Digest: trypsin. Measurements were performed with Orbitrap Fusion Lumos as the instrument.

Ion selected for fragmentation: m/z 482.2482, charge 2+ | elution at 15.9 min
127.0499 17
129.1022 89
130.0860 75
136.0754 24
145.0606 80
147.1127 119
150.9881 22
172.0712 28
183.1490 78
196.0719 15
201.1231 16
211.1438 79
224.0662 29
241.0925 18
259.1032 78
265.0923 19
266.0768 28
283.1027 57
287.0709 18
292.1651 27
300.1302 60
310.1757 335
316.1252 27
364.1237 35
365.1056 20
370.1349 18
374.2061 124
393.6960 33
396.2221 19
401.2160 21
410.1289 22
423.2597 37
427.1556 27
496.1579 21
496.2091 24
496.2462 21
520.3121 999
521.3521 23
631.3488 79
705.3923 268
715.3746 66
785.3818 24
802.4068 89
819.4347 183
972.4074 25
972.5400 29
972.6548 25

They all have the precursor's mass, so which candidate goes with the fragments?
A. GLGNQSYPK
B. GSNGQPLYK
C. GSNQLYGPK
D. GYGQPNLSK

It's B: GSNGQPLYK.

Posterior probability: 99%
Identified fragments: y1 (147.11), y2 (310.18), y3 (423.26), y4 (520.31), y6 (705.39), y7 (819.43), b2 (145.06), b3 (259.10), b4 (316.13), y1-H2O (129.10), y1-NH3 (130.09), y2-H2O (292.17), y5-NH3 (631.35), y7-NH3 (802.41), b2-H2O (127.05), b3-H2O (241.09), b5-NH3 (427.16), int. NG (172.07), int. PL-CO (183.15), int. PL (211.14), int. NGQ (300.13), int. PLY (374.21), int. GQPL (396.22), Imm-Y (136.08)